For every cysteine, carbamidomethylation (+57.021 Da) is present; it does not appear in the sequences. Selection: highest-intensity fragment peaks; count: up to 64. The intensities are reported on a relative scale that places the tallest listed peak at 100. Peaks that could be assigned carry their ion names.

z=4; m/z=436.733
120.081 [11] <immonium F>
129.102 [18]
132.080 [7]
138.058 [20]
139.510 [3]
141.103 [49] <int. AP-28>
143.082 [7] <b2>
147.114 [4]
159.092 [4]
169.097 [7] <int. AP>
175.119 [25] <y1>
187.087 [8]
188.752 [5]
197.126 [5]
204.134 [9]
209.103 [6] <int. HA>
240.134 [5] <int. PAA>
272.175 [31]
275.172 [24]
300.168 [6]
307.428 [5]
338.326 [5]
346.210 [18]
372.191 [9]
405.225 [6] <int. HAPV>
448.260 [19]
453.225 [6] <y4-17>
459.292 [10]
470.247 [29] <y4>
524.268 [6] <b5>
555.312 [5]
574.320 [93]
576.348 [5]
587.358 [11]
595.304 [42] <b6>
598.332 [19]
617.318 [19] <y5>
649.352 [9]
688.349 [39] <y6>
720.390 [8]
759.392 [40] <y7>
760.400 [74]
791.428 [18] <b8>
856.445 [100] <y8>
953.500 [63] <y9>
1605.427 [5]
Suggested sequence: AAMLHAPVPPAAFSAHR
How sure: 0.99
Other candidates: none found
Elemental formula: C79H122N24O19S | Theoretical neutral mass: 1742.9039 Da | Matched intensity: 52% | Bonds covered: 10 of 16 | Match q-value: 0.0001 | Protein: DNA helicase (LOC113503603, A0A7E5WL95) | Order not fixed by the main ion series: M3-H5, P7-V8, S14-H16

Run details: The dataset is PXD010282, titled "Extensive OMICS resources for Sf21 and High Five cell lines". Organisms in this study: Spodoptera frugiperda and Trichoplusia ni. The sample: strain: High Five; material: cells; extract: tryptic peptides, high pH reversed-phase prefractionated; method: MaxQuant Andromeda peak list, HCD FTMS. The peptides result from digestion with trypsin. Fragment m/z values are singly charged equivalents where a charge could be assigned, and as recorded otherwise.